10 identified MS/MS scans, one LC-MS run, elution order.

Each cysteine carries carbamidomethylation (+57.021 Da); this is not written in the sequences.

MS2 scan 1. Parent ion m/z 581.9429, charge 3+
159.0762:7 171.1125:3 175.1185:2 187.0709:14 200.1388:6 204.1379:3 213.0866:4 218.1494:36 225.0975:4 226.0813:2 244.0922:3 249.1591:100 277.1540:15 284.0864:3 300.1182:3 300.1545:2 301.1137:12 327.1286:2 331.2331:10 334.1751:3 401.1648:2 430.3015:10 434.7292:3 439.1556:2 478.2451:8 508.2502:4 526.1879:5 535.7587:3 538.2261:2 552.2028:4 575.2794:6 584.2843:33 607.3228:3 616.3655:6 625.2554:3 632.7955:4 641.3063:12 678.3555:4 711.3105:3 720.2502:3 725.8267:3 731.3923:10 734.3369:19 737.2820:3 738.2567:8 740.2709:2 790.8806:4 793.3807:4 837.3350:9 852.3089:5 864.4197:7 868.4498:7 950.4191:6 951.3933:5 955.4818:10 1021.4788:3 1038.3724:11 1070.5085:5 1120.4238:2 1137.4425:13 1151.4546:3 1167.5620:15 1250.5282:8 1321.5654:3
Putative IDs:
1. YLGENPDSHDADVIAK: near certain
Chemical formula: C75H114N20O28
Peak assignments:
m/z 249.1591: a2
m/z 218.1494: y2
m/z 584.2843: y11 2+
m/z 734.3369: y14 2+
m/z 1167.5620: y11
m/z 277.1540: b2
m/z 187.0709: internal GE
m/z 641.3063: y12 2+
m/z 430.3015: y4
m/z 731.3923: y7
m/z 955.4818: y9
m/z 331.2331: y3
m/z 478.2451: y9 2+
m/z 868.4498: y8
m/z 159.0762: internal GE-CO
m/z 575.2794: y11-H2O 2+
m/z 616.3655: y6
m/z 200.1388: y2-H2O
m/z 1070.5085: y10
m/z 632.7955: y12-NH3 2+
m/z 213.0866: internal PD
m/z 552.2028: internal PDSHD
m/z 790.8806: y15 2+
m/z 225.0975: internal SH
m/z 725.8267: y14-NH3 2+
m/z 535.7587: y10 2+
m/z 334.1751: b3
m/z 171.1125: internal LG
m/z 244.0922: internal EN
m/z 434.7292: y8 2+
m/z 300.1182: internal PDS
m/z 439.1556: internal HDAD
m/z 401.1648: internal DADV
m/z 226.0813: internal EN-H2O
m/z 327.1286: internal NPD
m/z 300.1545: internal LGE
Another precursor seems to contribute: NGEADAVFADR (2+), giving y1 175.1185, b3 301.1137, y4 508.2502, y5 607.3228, y6 678.3555, y7 793.3807, y8 864.4197

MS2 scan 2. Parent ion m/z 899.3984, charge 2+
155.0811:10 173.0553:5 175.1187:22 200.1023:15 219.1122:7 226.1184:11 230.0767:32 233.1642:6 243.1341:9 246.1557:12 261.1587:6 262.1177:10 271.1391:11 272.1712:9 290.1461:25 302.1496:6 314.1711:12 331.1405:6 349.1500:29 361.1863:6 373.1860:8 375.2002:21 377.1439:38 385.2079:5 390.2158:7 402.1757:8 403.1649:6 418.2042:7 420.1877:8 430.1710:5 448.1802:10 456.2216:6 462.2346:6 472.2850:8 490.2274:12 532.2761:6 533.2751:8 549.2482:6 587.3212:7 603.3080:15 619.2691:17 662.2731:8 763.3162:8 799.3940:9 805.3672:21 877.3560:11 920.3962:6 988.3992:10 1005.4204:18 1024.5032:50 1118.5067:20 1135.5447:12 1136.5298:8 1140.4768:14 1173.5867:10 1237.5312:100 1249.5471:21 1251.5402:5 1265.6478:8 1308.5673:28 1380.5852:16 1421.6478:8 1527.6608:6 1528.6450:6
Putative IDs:
1. DGGFIAPGYDSDLDEAR: near certain
Chemical formula: C77H112N20O30
Peak assignments:
m/z 1237.5312: y11
m/z 377.1439: b4
m/z 230.0767: b3
m/z 349.1500: a4
m/z 1308.5673: b13
m/z 175.1187: y1
m/z 805.3672: y7
m/z 375.2002: y3
m/z 619.2691: y11 2+
m/z 603.3080: y5
m/z 1140.4768: y10
m/z 246.1557: y2
m/z 490.2274: b5
m/z 226.1184: internal APG
m/z 155.0811: internal PG
m/z 262.1177: internal GGF
m/z 1421.6478: y13
m/z 920.3962: y8
m/z 462.2346: a5
m/z 233.1642: internal FI-CO
m/z 261.1587: internal FI
m/z 173.0553: b2

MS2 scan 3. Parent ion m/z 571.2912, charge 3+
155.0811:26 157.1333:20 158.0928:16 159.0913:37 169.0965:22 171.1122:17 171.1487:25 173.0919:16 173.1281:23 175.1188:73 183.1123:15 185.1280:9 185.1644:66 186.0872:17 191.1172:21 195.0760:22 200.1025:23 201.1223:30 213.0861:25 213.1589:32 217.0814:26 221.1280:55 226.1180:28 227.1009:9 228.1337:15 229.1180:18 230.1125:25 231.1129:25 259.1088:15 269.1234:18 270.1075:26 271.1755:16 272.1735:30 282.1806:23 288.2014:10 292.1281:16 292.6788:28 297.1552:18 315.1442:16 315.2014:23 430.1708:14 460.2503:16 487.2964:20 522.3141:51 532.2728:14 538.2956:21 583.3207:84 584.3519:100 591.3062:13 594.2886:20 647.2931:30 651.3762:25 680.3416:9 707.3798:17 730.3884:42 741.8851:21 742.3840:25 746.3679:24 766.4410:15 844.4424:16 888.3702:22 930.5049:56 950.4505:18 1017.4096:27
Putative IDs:
1. TQGFSLKDQLFNADK: very likely
Chemical formula: C76H118N20O25
Peak assignments:
m/z 270.1075: b3-NH3
m/z 213.0861: b2-NH3
m/z 230.1125: b2
m/z 742.3840: y13 2+ iso1
m/z 741.8851: y13 2+
m/z 594.2886: y5
m/z 269.1234: b3-H2O
m/z 950.4505: y8
m/z 707.3798: y6

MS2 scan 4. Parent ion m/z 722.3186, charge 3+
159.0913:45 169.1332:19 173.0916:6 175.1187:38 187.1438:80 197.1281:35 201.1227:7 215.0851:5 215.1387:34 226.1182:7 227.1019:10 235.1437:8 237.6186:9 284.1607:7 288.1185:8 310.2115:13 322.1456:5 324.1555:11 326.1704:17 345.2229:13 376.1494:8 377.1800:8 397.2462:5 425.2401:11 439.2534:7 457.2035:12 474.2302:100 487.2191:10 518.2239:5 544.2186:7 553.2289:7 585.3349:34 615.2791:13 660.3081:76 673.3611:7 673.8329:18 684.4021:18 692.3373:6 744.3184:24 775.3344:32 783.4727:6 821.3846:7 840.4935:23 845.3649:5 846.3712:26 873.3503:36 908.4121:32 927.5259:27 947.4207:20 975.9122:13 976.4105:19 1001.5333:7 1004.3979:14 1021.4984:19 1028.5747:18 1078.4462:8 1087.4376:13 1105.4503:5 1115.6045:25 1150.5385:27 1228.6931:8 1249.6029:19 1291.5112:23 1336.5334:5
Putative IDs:
1. TIPPEYQEEMTADWPSDR: near certain
Chemical formula: C94H137N23O34S
Peak assignments:
m/z 474.2302: y4
m/z 187.1438: a2
m/z 660.3081: y5
m/z 159.0913: imm(W)
m/z 175.1187: y1
m/z 197.1281: b2-H2O
m/z 215.1387: b2
m/z 775.3344: y6
m/z 846.3712: y7
m/z 744.3184: internal PPEYQE
m/z 947.4207: y8
m/z 976.4105: y16 2+ iso1
m/z 615.2791: internal PPEYQ
m/z 975.9122: y16 2+
m/z 457.2035: y4-NH3
m/z 324.1555: internal PPE
m/z 487.2191: internal PPEY
m/z 227.1019: internal PE
m/z 237.6186: y4 2+
m/z 377.1800: y3
m/z 288.1185: internal TAD
m/z 173.0916: internal TA
m/z 518.2239: internal PEYQ
m/z 322.1456: y5-NH3 2+
m/z 1336.5334: y11

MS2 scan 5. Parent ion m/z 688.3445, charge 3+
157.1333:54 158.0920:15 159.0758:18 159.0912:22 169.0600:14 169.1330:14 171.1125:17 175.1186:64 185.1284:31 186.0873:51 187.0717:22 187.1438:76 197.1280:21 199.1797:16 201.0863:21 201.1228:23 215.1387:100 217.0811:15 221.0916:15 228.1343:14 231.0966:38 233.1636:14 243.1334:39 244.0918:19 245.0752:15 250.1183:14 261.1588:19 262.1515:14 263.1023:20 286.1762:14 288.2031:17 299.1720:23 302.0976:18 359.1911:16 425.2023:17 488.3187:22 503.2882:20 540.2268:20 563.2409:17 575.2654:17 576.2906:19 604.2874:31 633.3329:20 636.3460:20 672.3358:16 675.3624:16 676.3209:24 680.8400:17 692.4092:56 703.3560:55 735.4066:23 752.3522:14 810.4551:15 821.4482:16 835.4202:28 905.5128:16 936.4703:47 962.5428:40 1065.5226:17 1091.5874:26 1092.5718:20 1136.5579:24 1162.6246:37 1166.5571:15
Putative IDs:
1. FTAHFVPPTEDEGFTLVR: near certain
Chemical formula: C96H139N23O28
Peak assignments:
m/z 175.1186: y1
m/z 692.4092: y6
m/z 703.3560: b6
m/z 936.4703: y8
m/z 604.2874: b5
m/z 488.3187: y4
m/z 540.2268: internal PPTED
m/z 576.2906: a5
m/z 302.0976: internal DEG
m/z 680.8400: y12 2+
m/z 425.2023: internal PPTE
m/z 1065.5226: y9
m/z 675.3624: a6
m/z 821.4482: y7
m/z 158.0920: y1-NH3
m/z 1166.5571: y10

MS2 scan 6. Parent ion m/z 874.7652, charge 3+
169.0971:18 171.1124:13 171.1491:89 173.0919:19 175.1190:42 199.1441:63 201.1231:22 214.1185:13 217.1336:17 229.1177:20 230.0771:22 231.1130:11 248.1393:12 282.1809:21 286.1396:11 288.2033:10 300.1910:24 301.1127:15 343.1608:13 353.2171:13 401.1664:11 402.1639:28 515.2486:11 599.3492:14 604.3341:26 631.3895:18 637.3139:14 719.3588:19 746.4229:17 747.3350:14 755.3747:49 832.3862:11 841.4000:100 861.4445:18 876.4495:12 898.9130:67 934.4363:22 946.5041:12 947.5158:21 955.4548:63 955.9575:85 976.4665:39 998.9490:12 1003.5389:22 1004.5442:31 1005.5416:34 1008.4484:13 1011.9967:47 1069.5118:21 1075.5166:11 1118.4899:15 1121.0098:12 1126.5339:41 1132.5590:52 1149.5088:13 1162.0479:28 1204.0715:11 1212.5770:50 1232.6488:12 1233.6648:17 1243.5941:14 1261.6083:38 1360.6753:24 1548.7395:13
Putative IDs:
1. VVTANDLLDGDVIYQTADDRWSR: near certain
Chemical formula: C113H176N32O40
Peak assignments:
m/z 841.4000: y14 2+
m/z 171.1491: a2
m/z 955.9575: y16 2+ iso1
m/z 898.9130: y15 2+
m/z 199.1441: b2
m/z 955.4548: y16 2+
m/z 1212.5770: y21 2+
m/z 755.3747: y12 2+
m/z 1011.9967: y17 2+
m/z 175.1190: y1
m/z 1126.5339: y19 2+
m/z 402.1639: internal TAND
m/z 1162.0479: y20 2+
m/z 604.3341: y4
m/z 300.1910: b3
m/z 230.0771: internal ND
m/z 201.1231: internal VT
m/z 1069.5118: y18 2+
m/z 282.1809: b3-H2O
m/z 229.1177: internal DL
m/z 173.0919: internal TA
m/z 719.3588: y5
m/z 301.1127: internal AND
m/z 353.2171: b4-H2O
m/z 343.1608: internal NDL
m/z 286.1396: internal LDG
m/z 1204.0715: y21-NH3 2+
m/z 401.1664: internal LDGD

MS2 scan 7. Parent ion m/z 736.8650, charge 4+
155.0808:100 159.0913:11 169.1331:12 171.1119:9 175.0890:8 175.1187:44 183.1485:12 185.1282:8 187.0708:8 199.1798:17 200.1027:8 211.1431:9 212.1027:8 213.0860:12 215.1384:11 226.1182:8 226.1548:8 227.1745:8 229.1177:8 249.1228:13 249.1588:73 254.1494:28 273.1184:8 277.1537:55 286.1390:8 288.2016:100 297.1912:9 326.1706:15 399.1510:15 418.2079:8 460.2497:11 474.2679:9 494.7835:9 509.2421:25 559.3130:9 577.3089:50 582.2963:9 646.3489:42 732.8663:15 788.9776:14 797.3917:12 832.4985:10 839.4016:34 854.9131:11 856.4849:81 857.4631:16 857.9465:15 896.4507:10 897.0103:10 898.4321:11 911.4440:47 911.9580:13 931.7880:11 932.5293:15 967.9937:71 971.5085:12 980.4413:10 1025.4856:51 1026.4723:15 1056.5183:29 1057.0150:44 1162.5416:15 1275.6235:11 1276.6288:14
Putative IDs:
1. GPVAAQTHAPGEDPLDILHWFDAAPYR: very likely
Chemical formula: C135H194N36O39
Peak assignments:
m/z 155.0808: b2
m/z 1025.4856: y8
m/z 577.3089: y5
m/z 1057.0150: y18 2+ iso1
m/z 175.1187: y1
m/z 839.4016: y7
m/z 1056.5183: y18 2+
m/z 254.1494: b3
m/z 1162.5416: y9
m/z 399.1510: internal PGED
m/z 326.1706: internal DPL
m/z 1276.6288: y10 iso1
m/z 159.0913: imm(W)
m/z 1275.6235: y10
m/z 418.2079: y3-NH3
m/z 226.1182: internal APG
m/z 226.1548: a3

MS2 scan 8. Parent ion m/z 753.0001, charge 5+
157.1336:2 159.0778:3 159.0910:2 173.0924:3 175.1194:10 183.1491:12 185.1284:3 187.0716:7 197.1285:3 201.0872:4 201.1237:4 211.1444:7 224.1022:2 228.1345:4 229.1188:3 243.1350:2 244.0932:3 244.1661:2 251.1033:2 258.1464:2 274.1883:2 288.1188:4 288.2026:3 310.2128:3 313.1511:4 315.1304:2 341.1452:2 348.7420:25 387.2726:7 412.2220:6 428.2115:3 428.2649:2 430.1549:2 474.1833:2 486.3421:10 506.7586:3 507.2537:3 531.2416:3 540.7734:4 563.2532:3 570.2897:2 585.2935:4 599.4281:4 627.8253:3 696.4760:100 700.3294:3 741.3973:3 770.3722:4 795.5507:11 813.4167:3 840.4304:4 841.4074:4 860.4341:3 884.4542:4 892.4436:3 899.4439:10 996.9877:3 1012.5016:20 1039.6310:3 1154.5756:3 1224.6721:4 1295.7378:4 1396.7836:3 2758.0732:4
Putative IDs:
1. GKNDGIDIAGAPGSAVSAAEAGTVAAITADADQVPIVVIR: very likely
Chemical formula: C161H270N46O57
Peak assignments:
m/z 696.4760: y6
m/z 348.7420: y6 2+
m/z 1012.5016: b11
m/z 183.1491: internal PI-CO
m/z 795.5507: y7
m/z 486.3421: y4
m/z 175.1194: y1
m/z 211.1444: internal PI
m/z 387.2726: y3
m/z 187.0716: internal AD
m/z 412.2220: internal PGSAV
m/z 201.1237: internal TV
m/z 288.1188: internal TAD
m/z 585.2935: b6
m/z 1224.6721: y11
m/z 313.1511: internal APGS
m/z 884.4542: b9
m/z 228.1345: internal QV
m/z 1295.7378: y12
m/z 599.4281: y5
m/z 201.0872: internal AE
m/z 197.1285: internal VP
m/z 288.2026: y2
m/z 813.4167: b8
m/z 173.0924: internal TA
m/z 310.2128: internal VPI
m/z 1396.7836: y13
m/z 996.9877: b23-H2O 2+
m/z 244.0932: internal DQ
m/z 700.3294: b7
m/z 159.0778: internal SA
m/z 229.1188: internal ID
m/z 185.1284: internal IA
m/z 506.7586: b11 2+
m/z 258.1464: internal SAV
m/z 430.1549: internal DADQ
m/z 157.1336: internal IA-CO
m/z 315.1304: internal ADQ

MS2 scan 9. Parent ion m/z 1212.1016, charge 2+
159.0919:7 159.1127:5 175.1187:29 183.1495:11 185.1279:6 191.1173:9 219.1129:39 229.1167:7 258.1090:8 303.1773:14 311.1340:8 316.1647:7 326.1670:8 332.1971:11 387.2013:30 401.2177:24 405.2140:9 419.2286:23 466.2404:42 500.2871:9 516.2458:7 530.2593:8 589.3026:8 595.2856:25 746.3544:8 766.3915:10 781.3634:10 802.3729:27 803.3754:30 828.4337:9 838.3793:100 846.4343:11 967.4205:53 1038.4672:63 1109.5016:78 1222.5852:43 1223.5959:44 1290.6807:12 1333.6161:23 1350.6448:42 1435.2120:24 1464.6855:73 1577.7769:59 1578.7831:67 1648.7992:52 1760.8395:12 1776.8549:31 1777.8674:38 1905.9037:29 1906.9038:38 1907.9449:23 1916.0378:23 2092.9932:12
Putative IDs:
1. FALSVEQALNQLAAEGWEYQR: near certain
Chemical formula: C109H163N29O34
Peak assignments:
m/z 838.3793: y6
m/z 1109.5016: y9
m/z 1464.6855: y12
m/z 1578.7831: y13 iso1
m/z 1038.4672: y8
m/z 1577.7769: y13
m/z 967.4205: y7
m/z 1648.7992: y14
m/z 1223.5959: y10 iso1
m/z 1222.5852: y10
m/z 1350.6448: y11
m/z 466.2404: y3
m/z 219.1129: b2
m/z 1777.8674: y15 iso1
m/z 1906.9038: y16 iso1
m/z 1776.8549: y15
m/z 1905.9037: y16
m/z 175.1187: y1
m/z 595.2856: y4
m/z 401.2177: b4-H2O
m/z 1333.6161: y11-NH3
m/z 419.2286: b4
m/z 303.1773: y2
m/z 332.1971: b3
m/z 846.4343: b8
m/z 781.3634: y5
m/z 191.1173: a2
m/z 500.2871: b5-H2O
m/z 258.1090: internal EQ
m/z 159.0919: imm(W)
m/z 229.1167: internal VE
m/z 185.1279: internal AL

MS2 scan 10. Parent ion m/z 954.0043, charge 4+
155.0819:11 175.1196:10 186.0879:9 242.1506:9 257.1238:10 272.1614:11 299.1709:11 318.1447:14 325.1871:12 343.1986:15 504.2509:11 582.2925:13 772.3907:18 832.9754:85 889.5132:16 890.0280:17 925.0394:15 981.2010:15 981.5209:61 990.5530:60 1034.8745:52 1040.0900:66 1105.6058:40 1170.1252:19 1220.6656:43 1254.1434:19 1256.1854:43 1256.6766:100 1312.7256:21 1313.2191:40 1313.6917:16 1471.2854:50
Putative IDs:
1. AGITANAICPGYIATEMVMAIPEKVRDSIVAGIPAGR: very likely
Chemical formula: C166H278N46O50S3
Peak assignments:
m/z 1256.6766: y24 2+ iso1
m/z 832.9754: y16 2+
m/z 1040.0900: y20 2+
m/z 990.5530: y19 2+
m/z 1471.2854: y28 2+
m/z 1220.6656: y23 2+
m/z 1256.1854: y24 2+
m/z 1105.6058: y21 2+
m/z 1313.2191: y25 2+ iso1
m/z 1312.7256: y25 2+
m/z 1170.1252: y22 2+
m/z 889.5132: y17 2+
m/z 981.2010: y28 3+
m/z 925.0394: y18 2+
m/z 343.1986: b4
m/z 318.1447: internal PGY
m/z 582.2925: b7-NH3
m/z 325.1871: b4-H2O
m/z 272.1614: internal GIT
m/z 155.0819: internal PG
m/z 299.1709: internal NAI
m/z 175.1196: y1
m/z 257.1238: internal ANA
m/z 242.1506: b3
m/z 186.0879: internal AN

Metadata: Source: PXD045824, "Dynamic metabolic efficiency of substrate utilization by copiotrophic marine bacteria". The study covers Alteromonas macleodii and Ruegeria pomeroyi DSS-3. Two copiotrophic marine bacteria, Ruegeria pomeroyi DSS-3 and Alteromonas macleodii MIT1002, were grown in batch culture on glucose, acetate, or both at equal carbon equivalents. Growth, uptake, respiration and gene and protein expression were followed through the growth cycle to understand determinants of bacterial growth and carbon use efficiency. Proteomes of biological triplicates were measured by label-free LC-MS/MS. Experimental condition: strain: DSS-3; material: cells; medium: acetate. Proteins were proteolysed with trypsin. The mass spectrometer used for acquisition was Orbitrap Fusion.